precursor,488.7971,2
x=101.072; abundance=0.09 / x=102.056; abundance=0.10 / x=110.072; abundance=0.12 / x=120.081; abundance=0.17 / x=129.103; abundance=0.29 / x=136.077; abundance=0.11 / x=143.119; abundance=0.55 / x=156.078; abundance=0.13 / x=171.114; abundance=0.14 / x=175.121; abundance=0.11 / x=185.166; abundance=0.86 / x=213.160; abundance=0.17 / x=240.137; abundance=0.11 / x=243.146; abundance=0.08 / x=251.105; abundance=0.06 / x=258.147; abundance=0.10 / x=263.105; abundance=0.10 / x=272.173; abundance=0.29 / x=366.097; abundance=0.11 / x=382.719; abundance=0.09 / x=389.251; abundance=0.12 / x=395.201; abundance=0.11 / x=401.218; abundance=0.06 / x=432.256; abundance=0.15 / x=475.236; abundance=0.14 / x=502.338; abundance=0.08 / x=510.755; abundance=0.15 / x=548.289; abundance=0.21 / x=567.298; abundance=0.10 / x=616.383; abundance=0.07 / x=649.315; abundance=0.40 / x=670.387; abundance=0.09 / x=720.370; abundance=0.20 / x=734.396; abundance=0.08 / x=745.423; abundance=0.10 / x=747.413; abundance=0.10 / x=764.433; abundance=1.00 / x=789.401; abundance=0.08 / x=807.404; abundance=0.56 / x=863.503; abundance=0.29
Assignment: LVDFLNKK
P(correct): 95%
Could also be: none found
Modifications: none
Calculated monoisotopic mass: 975.5753 Da
Precursor mass error: +4.4 ppm
Intensity explained: 42%
From protein: DUF7744 domain-containing protein (SAMN02745219_00714, A0A1M6CPV5)
Precursor neutral mass: 975.580 Da
Order not shown by the fragments: D3-F4, N6-K8
Assigned peaks: Imm-F at 120.08 | y1-H2O at 129.10 | a2 at 185.17 | b2 at 213.16 | y6^2 at 382.72 | y3 at 389.25 | y7^2 at 432.26 | y4 at 502.34 | y6-NH3 at 747.41 | y6 at 764.43 | y7 at 863.50

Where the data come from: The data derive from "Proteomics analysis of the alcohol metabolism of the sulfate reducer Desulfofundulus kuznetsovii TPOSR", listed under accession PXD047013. The sample comes from Desulfofundulus sp. TPOSR. Conditions of this sample: strain: TPOSR (DSM 110707); genome: GCF_011393055.1; material: cells; treatment: methanol (20 mM) as electron donor; time: mid-exponential phase. Proteins were subjected to digestion with trypsin. Which instrument and fragmentation? Orbitrap Exploris 480 and HCD.